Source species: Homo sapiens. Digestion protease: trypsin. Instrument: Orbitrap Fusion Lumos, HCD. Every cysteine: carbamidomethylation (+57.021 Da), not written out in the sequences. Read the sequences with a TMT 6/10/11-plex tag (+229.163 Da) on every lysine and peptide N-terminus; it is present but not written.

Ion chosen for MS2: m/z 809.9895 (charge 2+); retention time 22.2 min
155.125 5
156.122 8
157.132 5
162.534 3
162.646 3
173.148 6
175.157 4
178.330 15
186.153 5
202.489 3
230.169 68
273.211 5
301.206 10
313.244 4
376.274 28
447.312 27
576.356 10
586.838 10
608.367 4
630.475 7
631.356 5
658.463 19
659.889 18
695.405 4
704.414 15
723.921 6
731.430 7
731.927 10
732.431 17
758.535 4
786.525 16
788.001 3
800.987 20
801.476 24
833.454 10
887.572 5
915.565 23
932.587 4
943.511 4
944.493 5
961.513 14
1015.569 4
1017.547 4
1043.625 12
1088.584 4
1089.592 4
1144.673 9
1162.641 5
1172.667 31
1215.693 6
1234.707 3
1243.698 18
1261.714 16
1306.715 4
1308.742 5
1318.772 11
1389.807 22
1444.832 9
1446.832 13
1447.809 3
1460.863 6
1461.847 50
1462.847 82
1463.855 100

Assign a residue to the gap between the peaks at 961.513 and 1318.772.
Observed difference: 357.259. Matching residue: lysine (K) with a TMT 6/10/11-plex tag. Residue mass: 357.258.

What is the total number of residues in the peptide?
Its length is 8 residues.

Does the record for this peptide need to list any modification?
The answer is no.

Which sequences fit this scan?
AKQEQEAK
Posterior probability: 0.99

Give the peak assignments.
230.169 (tag ion), 1172.667 (b6), 376.274 (y1), 447.312 (y2), 801.476 (prec-NH3 2+), 915.565 (b4), 800.987 (prec-H2O 2+), 658.463 (b2), 1243.698 (b7), 659.889 (y7 2+), 786.525 (b3), 704.414 (y4), 961.513 (y6), 1043.625 (b5), 1318.772 (y7), 833.454 (y5), 576.356 (y3), 301.206 (b1), 586.838 (b6 2+), 1144.673 (a6), 630.475 (a2), 887.572 (a4), 944.493 (y6-NH3), 273.211 (a1), 758.535 (a3), 943.511 (y6-H2O)

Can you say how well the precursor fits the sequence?
Computed m/z 809.9902, giving -0.9 ppm error.

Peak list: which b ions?
b1, b2, b3, b4, b5, b6 and b7.

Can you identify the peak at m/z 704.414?
The annotation at m/z 704.414 is y4, which stands for the last 4 residues (QEAK), charge 1+.

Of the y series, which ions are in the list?
y1, y2, y3, y4, y5, y6 and y7.